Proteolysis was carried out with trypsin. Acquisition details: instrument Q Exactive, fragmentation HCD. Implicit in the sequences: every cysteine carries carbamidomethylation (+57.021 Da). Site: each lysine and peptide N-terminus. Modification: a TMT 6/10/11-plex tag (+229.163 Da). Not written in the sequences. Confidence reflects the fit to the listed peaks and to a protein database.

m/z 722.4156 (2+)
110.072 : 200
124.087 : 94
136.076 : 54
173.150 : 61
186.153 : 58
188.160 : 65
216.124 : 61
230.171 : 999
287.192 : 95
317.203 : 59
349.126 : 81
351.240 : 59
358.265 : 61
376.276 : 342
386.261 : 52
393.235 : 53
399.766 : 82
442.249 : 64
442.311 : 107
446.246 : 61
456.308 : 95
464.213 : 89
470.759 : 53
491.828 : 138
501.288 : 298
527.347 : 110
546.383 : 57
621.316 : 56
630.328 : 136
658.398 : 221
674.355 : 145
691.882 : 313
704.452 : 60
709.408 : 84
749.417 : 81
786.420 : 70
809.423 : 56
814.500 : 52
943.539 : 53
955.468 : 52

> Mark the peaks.
whole tag 230.171, y1 376.276, b3 501.288, b4 630.328, b1 287.192, a2 358.265, y3 546.383, y7 943.539, b2 386.261, y6 814.500, b8 955.468

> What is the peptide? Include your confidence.
GVDEGPNGLK
Probability correct: 0.99

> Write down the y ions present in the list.
y1, y3, y6 and y7.

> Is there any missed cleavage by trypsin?
None present.